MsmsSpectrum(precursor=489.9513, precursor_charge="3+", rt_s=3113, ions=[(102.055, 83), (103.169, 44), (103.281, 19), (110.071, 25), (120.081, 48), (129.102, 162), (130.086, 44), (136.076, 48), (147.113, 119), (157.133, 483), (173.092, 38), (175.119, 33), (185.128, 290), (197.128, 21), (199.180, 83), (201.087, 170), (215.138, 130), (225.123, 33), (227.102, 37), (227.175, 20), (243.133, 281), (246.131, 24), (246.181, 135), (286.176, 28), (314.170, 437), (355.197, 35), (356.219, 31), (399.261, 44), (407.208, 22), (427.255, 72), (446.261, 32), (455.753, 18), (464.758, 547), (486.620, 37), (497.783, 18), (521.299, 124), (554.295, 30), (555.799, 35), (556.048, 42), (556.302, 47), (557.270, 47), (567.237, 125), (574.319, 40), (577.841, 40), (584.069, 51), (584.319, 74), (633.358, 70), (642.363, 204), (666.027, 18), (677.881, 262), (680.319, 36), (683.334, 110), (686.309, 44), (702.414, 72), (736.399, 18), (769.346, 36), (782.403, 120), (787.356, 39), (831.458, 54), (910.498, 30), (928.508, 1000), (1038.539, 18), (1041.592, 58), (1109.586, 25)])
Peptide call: LAEIINRIC(cam)LPR
Match probability: 98%
PTMs: carbamidomethylation on C9; Elemental formula: C64H114N20O17S; Monoisotopic mass: 1466.8392 Da; Error: -4.8 ppm; Backbone bonds with an ion: 6 of 11; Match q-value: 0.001
Annotation: 102.055: Imm-E | 157.133: a2 | 173.092: internal AE-CO | 175.119: y1 | 185.128: b2 | 199.180: internal II-CO | 201.087: internal AE | 215.138: internal EI-CO | 225.123: internal EI-H2O | 227.175: internal II | 243.133: internal EI | 286.176: a3 | 314.170: b3 | 356.219: internal EII | 399.261: a4 | 427.255: b4 | 464.758: y7^2 | 521.299: y8^2 | 577.841: y9^2 | 633.358: y10-H2O^2 | 642.363: y10^2 | 677.881: y11^2 | 928.508: y7 | 1041.592: y8

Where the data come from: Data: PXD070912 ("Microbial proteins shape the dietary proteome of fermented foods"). Conditions of this sample: material: tempeh; extract: SDS lysate, S-Trap tryptic peptides. Peptides were generated by digestion with trypsin. Fragmentation: HCD; instrument: Orbitrap Exploris 480.